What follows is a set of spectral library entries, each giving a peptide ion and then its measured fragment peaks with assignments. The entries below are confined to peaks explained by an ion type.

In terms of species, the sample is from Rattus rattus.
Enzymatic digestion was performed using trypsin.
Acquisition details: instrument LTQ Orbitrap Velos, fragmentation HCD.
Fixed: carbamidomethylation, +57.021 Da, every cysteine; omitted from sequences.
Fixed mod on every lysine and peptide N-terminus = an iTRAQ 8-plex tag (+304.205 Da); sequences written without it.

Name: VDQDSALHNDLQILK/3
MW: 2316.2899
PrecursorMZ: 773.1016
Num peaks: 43
101.071 5 immonium Q
110.071 100 immonium H
201.124 2 int(DL-28)
214.155 2 int(LQ-28)
223.156 3 int(LH-28)
229.120 2 int(DL)
230.077 6 int(ND)
242.150 5 int(LQ)
244.092 5 int(DQ)
251.150 8 int(LH)
252.109 15 int(HN)
305.209 12 tag ion
343.161 8 int(NDL)
344.170 2 int(NDL) 13C
357.177 2 int(DLQ)
359.120 3 int(DQD)
367.136 20 int(HND)
376.281 7 a1
404.278 38 b1
451.315 35 y1
471.224 3 int(NDLQ)
480.220 10 int(LHND)
519.305 41 b2
564.399 18 y2
585.805 5 b8(2+)
642.829 5 b9(2+)
647.367 8 b3
677.482 9 y3
678.496 2 y3 13C
691.335 3 b10-18(2+)
691.825 5 b10-17(2+)
700.340 17 b10(2+)
756.879 3 b11(2+)
762.390 26 b4
788.521 4 y4-17
821.420 4 a5
831.411 13 b5-18
849.423 19 b5
892.464 13 a6
902.449 16 b6-18
920.460 40 b6
1005.545 6 a7
1033.542 27 b7
Estimated probability: 99%

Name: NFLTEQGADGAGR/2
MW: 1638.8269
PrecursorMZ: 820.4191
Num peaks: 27
101.071 13 immonium Q
102.055 6 immonium E
112.087 18 immonium R-17
158.092 57 y1-17
175.119 54 y1
186.087 11 int(GAG)
215.114 30 y2-17
232.141 9 y2
244.092 17 int(GAD)
245.092 4 int(GAD) 13C
257.125 4 int(QGA)
286.150 8 y3-17
297.119 16 int(EQG-18)
301.113 8 int(GADG)
305.209 6 tag ion
315.130 4 int(EQG)
343.172 16 y4-17
360.199 100 y4
372.156 4 int(QGAD)
391.258 9 a1
419.253 65 b1
458.200 5 y5-17
475.224 4 y5
538.326 21 a2
566.321 17 b2
603.287 5 y7
679.404 5 b3
Estimated probability: 99%

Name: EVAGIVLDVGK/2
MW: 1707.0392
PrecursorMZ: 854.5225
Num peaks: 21
102.055 4 immonium E
228.134 6 int(VAG)
242.151 7 int(AGI)
270.180 3 int(GIV)
305.209 7 tag ion
328.188 5 int(VLD)
329.187 2 int(VLD) 13C
341.218 4 int(VAGI)
406.257 13 a1
434.252 100 b1
451.316 4 y1
505.325 10 a2
508.337 4 y2
515.309 2 b2-18
533.320 25 b2
576.361 2 a3
604.358 16 b3
607.399 2 y3
661.379 35 b4
746.469 6 a5
774.464 5 b5
Estimated probability: 99%

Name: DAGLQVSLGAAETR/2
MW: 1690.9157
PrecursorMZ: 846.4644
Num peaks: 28
101.071 24 immonium Q
102.055 4 immonium E
112.087 11 immonium R-17
157.108 4 y1-18
158.092 34 y1-17
175.119 57 y1
200.103 10 int(GAA)
240.135 5 int(SLG-18)
242.150 32 int(AGL)
258.144 18 int(SLG)
259.140 20 y2-17
276.167 53 y2
297.156 14 int(QVS-18)
299.171 12 int(GLQ)
305.211 3 tag ion
315.167 6 int(QVS)
329.182 15 int(SLGA)
420.237 100 b1
463.279 5 a2
491.274 18 b2
547.288 4 y5
548.296 53 b3
604.305 6 y6
633.384 14 a4
661.379 19 b4
717.392 3 y7
789.438 16 b5
804.423 4 y8
Estimated probability: 99%

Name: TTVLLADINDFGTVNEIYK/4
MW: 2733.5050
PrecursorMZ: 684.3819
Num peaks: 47
102.055 3 immonium E
136.076 13 immonium Y
185.128 2 int(LA)
199.181 2 int(LL-28)
201.123 7 int(TV)
214.119 4 int(VN)
216.098 3 int(NE-28)
226.082 4 int(NE-18)
227.176 3 int(LL)
228.134 2 int(IN)
229.118 3 int(DI)
230.077 5 int(ND)
244.093 9 int(NE)
263.101 2 int(DF)
288.134 3 int(FGT-18)
300.155 10 int(LAD)
305.209 5 tag ion
306.144 2 int(FGT)
307.692 8 y2(2+)
343.161 9 int(DIN)
357.177 4 int(NEI)
377.145 5 int(NDF)
406.256 5 b1
413.239 4 int(LLAD)
451.314 48 y1
458.188 5 int(DIND)
489.293 8 b2-18
507.303 13 b2
578.379 4 a3
588.362 10 b3-18
606.372 61 b3
614.377 100 y2
691.460 2 a4
701.448 2 b4-18
719.456 78 b4
727.461 20 y3
832.540 22 b5
838.504 2 y4-18
856.503 9 y4
903.578 13 b6
953.519 2 y5-17
970.547 19 y5
1018.603 33 b7
1069.618 5 y6
1131.692 4 b8
1170.661 2 y7
1227.684 3 y8
Estimated probability: 99%

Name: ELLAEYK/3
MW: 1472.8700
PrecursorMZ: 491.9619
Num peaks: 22
102.055 11 immonium E
136.076 43 immonium Y
157.135 2 int(LA-28)
173.093 5 int(AE-28)
185.129 1 int(LA)
201.087 6 int(AE)
305.210 5 tag ion
307.693 1 y2(2+)
406.258 6 a1
434.253 100 b1
451.316 38 y1
519.342 13 a2
529.327 2 b2-18
547.338 55 b2
614.378 9 y2
632.428 6 a3
642.411 1 b3-18
660.422 20 b3
725.412 2 y3-18
731.456 7 b4
743.425 2 y3
860.502 2 b5
Estimated probability: 99%